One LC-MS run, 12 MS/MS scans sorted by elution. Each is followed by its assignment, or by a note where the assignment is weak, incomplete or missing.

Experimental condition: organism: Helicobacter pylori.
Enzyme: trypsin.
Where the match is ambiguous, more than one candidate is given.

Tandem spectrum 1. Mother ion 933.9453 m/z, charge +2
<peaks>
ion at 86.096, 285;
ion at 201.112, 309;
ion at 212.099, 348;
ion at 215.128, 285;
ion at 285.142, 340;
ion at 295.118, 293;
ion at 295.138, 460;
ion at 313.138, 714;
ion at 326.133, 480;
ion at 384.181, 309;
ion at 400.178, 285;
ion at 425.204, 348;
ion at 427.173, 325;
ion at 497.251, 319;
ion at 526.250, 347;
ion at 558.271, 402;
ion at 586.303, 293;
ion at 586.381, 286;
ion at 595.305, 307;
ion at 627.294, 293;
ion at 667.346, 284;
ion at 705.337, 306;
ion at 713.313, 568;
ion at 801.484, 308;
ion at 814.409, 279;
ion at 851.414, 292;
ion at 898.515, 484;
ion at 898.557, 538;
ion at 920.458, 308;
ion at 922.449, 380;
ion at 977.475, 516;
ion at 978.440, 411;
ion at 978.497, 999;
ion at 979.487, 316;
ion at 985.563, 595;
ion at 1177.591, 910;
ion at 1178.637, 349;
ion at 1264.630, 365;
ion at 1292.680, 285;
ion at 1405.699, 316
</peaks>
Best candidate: DIDTMLSLGASGVQMATR as its M+1 isotope - about even, 60%; else other - about even, 40%
What each peak is:
| m/z | ion |
|---|---|
| 86.096 | Imm-L/I |
| 326.133 | b3-H2O |
| 920.458 | y9 |
| 977.475 | y10 |
| 1177.591 | y12 |

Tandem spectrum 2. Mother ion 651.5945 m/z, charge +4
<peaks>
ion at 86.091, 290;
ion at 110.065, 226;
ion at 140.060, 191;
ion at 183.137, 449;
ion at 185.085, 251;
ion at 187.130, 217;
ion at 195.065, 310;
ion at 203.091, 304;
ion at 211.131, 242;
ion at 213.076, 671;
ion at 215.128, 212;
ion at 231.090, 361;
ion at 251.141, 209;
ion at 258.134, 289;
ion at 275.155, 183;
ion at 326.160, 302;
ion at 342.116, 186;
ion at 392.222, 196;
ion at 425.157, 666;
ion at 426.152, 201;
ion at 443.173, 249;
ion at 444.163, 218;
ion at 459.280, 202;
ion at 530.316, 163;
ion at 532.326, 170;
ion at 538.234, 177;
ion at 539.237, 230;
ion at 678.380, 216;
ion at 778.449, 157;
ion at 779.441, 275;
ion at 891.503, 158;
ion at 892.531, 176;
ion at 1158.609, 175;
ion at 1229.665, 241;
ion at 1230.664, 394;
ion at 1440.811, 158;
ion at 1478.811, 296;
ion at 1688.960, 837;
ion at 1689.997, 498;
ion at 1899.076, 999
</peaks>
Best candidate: ETETLMPLPIHLAHQLTFALAQ(+0.98)K - about even, 50%; else other - about even, 50%
What each peak is:
| m/z | ion |
|---|---|
| 443.173 | b4-H2O |
| 532.326 | internal PIHLA |
| 678.380 | y6 |
| 779.441 | y7 |
| 892.531 | y8 |
| 1478.811 | y13 |
| 1688.960 | y15 |
| 1899.076 | y17 |

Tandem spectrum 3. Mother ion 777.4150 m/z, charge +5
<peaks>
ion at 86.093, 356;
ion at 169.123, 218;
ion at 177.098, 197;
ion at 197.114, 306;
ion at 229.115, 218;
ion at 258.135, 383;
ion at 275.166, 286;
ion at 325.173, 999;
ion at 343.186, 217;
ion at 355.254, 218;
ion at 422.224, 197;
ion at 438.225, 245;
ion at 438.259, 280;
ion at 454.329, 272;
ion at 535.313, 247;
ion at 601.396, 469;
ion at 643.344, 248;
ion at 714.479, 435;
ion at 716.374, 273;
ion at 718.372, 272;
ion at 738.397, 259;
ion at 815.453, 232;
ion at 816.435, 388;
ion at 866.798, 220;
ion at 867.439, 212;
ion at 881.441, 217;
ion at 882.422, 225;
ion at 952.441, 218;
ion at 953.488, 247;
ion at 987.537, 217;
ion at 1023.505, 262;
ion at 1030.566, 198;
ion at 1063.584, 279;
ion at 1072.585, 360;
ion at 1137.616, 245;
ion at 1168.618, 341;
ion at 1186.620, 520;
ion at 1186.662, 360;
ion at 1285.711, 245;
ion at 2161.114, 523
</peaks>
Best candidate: KLIVFLNEN(+0.98)NVPVQLTSISAPEHKFEGLTQIFQK - more likely than not, 65%; else KLIVFLN(+0.98)ENNVPVQLTSISAPEHKFEGLTQIFQK - less likely, 15%; else KLIVFLNENN(+0.98)VPVQLTSISAPEHKFEGLTQIFQK - less likely, 5%
These differ only in where the modification sits.
What each peak is (first sequence):
| m/z | ion |
|---|---|
| 86.093 | Imm-L/I |
| 275.166 | y2 |
| 454.329 | b4 |
| 535.313 | y4 |
| 601.396 | b5 |
| 714.479 | b6 |
| 738.397 | y12 2+ |
| 866.798 | y23 3+ |
| 1063.584 | y9 |
| 1072.585 | b9 |
| 1137.616 | y20 2+ |
| 1168.618 | b10-H2O |
| 1186.662 | b10 |
| 1285.711 | b11 |
| 2161.114 | y19 |

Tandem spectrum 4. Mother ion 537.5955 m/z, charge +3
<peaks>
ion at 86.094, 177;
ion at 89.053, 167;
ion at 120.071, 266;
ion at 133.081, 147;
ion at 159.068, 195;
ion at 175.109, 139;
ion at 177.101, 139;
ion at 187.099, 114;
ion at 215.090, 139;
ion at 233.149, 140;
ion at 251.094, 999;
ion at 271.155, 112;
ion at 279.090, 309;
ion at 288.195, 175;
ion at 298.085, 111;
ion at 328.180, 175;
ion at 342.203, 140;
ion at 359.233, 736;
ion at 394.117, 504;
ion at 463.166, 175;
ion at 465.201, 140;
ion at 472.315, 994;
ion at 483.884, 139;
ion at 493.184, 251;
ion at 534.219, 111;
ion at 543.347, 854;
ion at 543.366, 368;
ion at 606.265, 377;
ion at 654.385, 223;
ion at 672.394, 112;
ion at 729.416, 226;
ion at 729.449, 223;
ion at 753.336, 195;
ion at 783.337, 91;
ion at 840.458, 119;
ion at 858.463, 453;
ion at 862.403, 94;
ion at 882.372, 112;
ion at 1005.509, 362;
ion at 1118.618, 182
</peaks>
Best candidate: DYDVLFE(+57.02)EAIALR - less likely, 35%; else DYDVLFEE(+57.02)AIALR - less likely, 35%; else other - less likely, 30%
These differ only in where the modification sits.
What each peak is (first sequence):
| m/z | ion |
|---|---|
| 86.094 | Imm-L/I |
| 279.090 | b2 |
| 288.195 | y2 |
| 328.180 | internal DVL |
| 342.203 | y3-NH3 |
| 359.233 | y3 |
| 394.117 | b3 |
| 472.315 | y4 |
| 493.184 | b4 |
| 543.366 | y5 |
| 606.265 | b5 |
| 654.385 | y6-H2O |
| 672.394 | y6 |
| 753.336 | b6 |
| 840.458 | y7-H2O |
| 858.463 | y7 |
| 1005.509 | y8 |
| 1118.618 | y9 |

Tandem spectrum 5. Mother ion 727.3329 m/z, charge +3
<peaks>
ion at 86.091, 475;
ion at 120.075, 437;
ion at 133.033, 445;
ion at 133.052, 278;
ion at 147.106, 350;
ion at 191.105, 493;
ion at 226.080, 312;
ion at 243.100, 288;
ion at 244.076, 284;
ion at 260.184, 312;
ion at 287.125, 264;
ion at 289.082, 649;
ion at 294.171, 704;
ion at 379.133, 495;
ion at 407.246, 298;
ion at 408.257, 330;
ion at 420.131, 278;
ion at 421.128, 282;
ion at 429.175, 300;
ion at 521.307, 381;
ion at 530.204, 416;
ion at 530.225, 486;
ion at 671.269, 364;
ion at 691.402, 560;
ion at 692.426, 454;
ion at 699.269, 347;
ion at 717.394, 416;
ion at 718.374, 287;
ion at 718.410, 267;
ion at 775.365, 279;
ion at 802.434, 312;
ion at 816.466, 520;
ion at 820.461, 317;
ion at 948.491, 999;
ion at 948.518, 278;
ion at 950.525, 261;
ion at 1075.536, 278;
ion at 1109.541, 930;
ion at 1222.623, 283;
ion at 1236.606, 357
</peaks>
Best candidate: DQTNAWQNLC(+57.02)EQ(+0.98)GLNLFK - more likely than not, 75%; else DQTNAWQNLC(+57.02)EQGLN(+0.98)LFK - less likely, 5%; else other - less likely, 20%
These differ only in where the modification sits.
What each peak is (first sequence):
| m/z | ion |
|---|---|
| 226.080 | b2-H2O |
| 521.307 | y4 |
| 530.225 | b5 |
| 699.269 | b6-NH3 |
| 820.461 | y7 |
| 1109.541 | y9 |
| 1222.623 | y10 |

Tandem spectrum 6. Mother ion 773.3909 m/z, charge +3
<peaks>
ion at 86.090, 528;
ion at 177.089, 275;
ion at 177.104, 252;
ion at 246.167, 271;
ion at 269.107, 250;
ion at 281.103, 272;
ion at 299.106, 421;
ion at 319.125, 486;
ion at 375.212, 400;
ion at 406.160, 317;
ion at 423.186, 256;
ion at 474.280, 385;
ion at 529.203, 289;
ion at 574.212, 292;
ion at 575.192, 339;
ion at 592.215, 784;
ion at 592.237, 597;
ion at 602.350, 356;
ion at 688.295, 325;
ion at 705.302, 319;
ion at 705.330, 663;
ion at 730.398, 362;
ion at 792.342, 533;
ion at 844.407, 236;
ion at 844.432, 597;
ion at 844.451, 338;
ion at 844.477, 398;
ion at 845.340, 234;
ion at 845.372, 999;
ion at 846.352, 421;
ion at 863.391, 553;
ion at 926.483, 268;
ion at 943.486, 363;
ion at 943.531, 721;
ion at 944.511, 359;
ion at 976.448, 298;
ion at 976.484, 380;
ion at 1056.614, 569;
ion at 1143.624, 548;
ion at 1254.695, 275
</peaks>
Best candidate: (+57.02)-FNSADISALAQSLVNQQVEVK - more likely than not, 70%; else other - less likely, 30%
What each peak is:
| m/z | ion |
|---|---|
| 177.104 | a1 |
| 592.237 | b5 |
| 602.350 | y5 |
| 688.295 | b6-NH3 |
| 705.330 | b6 |
| 730.398 | y6 |
| 792.342 | b7 |
| 844.451 | y7 |
| 845.372 | b8-H2O |
| 846.352 | b8-NH3 |
| 863.391 | b8 |
| 926.483 | y8-NH3 |
| 943.531 | y8 |
| 976.484 | b9 |
| 1056.614 | y9 |
| 1143.624 | y10 |

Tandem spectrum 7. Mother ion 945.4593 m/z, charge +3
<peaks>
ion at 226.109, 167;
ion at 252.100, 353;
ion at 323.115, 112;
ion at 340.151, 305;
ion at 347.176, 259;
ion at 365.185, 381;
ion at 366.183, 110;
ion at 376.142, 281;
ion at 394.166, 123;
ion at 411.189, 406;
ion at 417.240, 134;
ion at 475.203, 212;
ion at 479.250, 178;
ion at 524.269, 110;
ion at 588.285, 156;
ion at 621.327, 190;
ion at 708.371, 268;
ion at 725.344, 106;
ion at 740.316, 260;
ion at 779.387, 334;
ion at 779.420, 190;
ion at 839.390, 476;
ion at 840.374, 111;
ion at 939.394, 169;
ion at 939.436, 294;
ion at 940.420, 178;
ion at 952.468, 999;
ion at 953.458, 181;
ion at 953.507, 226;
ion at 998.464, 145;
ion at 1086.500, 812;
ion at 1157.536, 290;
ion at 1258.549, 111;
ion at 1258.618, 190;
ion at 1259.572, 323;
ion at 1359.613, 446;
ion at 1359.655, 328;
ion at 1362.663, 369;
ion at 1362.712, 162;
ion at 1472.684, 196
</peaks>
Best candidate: HNIPYDVLPGANALTTAFCASGFLEGR - highly likely, 90%
Modified residues: none | Bond coverage: 7 of 26
What each peak is:
| m/z | ion |
|---|---|
| 621.327 | y5 |
| 839.390 | b7 |
| 939.436 | y9 |
| 1086.500 | y10 |
| 1157.536 | y11 |
| 1359.655 | y13 |
| 1362.663 | b13 |

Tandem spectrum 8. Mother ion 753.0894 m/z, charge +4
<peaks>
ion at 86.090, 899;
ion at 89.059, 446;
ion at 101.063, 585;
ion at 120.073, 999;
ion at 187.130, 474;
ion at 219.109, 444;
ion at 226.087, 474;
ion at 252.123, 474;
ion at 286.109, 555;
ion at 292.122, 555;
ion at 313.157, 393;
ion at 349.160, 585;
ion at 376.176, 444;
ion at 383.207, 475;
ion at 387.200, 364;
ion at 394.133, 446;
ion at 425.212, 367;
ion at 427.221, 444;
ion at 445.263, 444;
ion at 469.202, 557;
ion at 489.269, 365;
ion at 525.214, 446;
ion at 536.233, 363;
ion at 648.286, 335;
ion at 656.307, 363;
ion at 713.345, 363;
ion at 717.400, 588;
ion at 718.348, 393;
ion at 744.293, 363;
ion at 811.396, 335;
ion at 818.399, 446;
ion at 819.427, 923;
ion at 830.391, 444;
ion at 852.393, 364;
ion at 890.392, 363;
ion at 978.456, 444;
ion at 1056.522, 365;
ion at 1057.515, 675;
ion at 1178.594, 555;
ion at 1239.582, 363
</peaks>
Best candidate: SSFFN(+0.98)SASDVFTYGVGTDVLYNFINDK as its M+1 isotope - less likely, 15%; else SSFFNSASDVFTYGVGTDVLYNFINDK as its M+2 isotope - less likely, 5%; else SSFFNSASDVFTYGVGTDVLYN(+0.98)FINDK as its M+1 isotope - less likely, 5%; else other - more likely than not, 75%
The 1 Da shift has two readings: isotope or deamidation.
What each peak is (first sequence):
| m/z | ion |
|---|---|
| 376.176 | y3 |
| 469.202 | b4 |
| 489.269 | y4 |

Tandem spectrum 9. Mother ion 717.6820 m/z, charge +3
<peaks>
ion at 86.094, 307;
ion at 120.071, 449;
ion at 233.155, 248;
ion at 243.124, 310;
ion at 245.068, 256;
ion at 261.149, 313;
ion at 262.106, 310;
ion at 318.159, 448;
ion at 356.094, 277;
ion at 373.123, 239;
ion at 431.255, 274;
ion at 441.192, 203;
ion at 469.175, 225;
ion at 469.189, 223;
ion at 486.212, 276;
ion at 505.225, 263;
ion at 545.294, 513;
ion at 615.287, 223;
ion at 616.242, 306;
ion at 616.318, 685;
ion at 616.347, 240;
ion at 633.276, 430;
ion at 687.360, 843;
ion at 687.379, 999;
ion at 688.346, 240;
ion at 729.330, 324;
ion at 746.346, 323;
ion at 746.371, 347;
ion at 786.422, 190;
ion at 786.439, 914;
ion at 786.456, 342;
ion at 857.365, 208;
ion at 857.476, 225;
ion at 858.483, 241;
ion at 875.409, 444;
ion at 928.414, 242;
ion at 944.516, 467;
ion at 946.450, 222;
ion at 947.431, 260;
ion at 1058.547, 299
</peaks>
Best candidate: QDELFLEAFNSAVAANIGNK - more likely than not, 75%; else other - less likely, 25%
What each peak is:
| m/z | ion |
|---|---|
| 86.094 | Imm-L/I |
| 261.149 | y2 |
| 431.255 | y4 |
| 469.189 | b4-NH3 |
| 486.212 | b4 |
| 505.225 | internal DELF |
| 545.294 | y5 |
| 615.287 | b5-H2O |
| 616.347 | y6 |
| 633.276 | b5 |
| 687.379 | y7 |
| 729.330 | b6-NH3 |
| 746.371 | b6 |
| 786.439 | y8 |
| 857.476 | y9 |
| 858.483 | y9 13C |
| 875.409 | b7 |
| 928.414 | b8-H2O |
| 944.516 | y10 |
| 946.450 | b8 |
| 1058.547 | y11 |

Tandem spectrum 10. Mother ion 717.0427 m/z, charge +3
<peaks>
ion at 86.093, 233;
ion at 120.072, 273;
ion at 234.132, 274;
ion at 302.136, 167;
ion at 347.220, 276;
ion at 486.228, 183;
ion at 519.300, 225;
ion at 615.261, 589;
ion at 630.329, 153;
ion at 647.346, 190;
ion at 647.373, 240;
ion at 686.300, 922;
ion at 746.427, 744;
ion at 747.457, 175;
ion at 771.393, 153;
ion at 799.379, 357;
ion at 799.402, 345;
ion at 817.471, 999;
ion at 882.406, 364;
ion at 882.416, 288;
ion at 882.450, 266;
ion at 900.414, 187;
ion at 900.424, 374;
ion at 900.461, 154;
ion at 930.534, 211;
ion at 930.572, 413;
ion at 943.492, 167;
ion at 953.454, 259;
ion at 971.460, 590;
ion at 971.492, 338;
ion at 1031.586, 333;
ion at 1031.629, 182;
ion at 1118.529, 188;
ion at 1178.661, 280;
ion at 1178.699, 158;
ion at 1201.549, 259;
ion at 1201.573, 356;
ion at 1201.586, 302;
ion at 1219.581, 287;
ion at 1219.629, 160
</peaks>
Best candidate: unidentified

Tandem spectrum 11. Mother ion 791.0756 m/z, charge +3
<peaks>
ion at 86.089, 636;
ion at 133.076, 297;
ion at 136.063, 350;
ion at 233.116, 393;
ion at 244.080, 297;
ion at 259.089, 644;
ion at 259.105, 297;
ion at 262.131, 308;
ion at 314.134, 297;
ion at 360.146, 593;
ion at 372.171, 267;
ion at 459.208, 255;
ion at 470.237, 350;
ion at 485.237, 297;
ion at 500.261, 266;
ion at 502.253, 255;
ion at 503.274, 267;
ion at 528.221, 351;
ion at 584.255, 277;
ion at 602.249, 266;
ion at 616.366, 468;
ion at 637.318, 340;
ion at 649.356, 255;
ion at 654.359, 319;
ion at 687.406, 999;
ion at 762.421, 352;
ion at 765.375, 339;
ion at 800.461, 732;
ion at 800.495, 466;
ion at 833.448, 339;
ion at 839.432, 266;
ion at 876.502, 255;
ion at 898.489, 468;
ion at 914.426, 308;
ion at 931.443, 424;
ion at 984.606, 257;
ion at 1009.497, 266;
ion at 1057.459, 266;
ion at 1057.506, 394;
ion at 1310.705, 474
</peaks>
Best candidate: (+57.02)-SNTPYPTLLNDNALLALLQDK - less likely, 35%; else other - more likely than not, 65%
What each peak is:
| m/z | ion |
|---|---|
| 259.105 | b2 |
| 360.146 | b3 |
| 503.274 | y4 |
| 602.249 | b5-H2O |
| 616.366 | y5 |
| 687.406 | y6 |
| 800.495 | y7 |
| 876.502 | y16 2+ |
| 914.426 | b8-NH3 |
| 931.443 | b8 |
| 984.606 | y9 |
| 1310.705 | y12-NH3 |

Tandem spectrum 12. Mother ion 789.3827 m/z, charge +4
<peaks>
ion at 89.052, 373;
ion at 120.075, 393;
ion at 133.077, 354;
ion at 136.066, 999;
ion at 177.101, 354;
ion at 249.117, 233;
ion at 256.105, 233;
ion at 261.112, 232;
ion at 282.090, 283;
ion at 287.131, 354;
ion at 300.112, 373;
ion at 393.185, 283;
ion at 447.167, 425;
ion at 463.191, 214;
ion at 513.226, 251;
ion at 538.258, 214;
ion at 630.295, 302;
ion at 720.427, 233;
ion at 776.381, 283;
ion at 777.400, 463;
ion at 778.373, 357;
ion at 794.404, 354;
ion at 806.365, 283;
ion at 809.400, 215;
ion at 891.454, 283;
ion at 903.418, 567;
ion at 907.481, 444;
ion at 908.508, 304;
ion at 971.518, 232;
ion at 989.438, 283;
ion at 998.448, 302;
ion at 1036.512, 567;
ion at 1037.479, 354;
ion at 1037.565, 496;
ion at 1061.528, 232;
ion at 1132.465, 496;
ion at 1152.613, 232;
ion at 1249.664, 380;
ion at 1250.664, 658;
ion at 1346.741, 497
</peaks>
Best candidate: IEEVHSVLEPSDFYYPPN(+0.98)GLFFEIALK - more likely than not, 80%; else other - less likely, 20%
What each peak is:
| m/z | ion |
|---|---|
| 720.427 | y6 |
| 776.381 | b7-H2O |
| 794.404 | b7 |
| 907.481 | b8 |
| 1036.512 | b9 |
| 1152.613 | y10 |
| 1249.664 | y11 |
| 1346.741 | y12 |